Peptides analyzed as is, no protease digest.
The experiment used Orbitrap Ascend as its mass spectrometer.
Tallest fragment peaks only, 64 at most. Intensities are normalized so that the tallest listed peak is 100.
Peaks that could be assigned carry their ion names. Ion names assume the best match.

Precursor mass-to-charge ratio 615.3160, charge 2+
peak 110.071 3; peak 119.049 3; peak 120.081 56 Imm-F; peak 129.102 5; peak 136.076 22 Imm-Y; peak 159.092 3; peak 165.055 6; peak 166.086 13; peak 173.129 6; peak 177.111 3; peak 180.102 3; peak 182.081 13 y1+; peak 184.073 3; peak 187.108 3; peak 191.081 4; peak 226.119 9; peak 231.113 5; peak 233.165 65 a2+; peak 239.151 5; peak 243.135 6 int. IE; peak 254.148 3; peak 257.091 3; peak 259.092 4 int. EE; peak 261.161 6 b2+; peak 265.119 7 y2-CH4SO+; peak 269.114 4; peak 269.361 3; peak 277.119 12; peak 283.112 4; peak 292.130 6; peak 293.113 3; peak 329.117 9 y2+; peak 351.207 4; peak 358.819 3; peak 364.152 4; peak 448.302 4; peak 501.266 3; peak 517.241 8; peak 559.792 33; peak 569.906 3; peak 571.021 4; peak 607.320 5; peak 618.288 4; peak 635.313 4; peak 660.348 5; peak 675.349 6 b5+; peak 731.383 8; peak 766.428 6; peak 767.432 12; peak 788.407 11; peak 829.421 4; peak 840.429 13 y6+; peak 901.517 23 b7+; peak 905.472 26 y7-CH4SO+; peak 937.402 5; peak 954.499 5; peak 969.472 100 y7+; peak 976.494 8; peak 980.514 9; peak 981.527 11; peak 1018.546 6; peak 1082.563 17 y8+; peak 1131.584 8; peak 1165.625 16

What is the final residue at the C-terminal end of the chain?
Y, that is, tyrosine.

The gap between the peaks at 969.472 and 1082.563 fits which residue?
Taking the difference yields 113.091, in agreement with leucine or isoleucine (L/I), residue mass 113.084.

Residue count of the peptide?
It contains 9 residues.

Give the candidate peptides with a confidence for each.
FIEERLLM[+15.9949]Y (0.99)

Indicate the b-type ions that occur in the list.
b2, b5 and b7.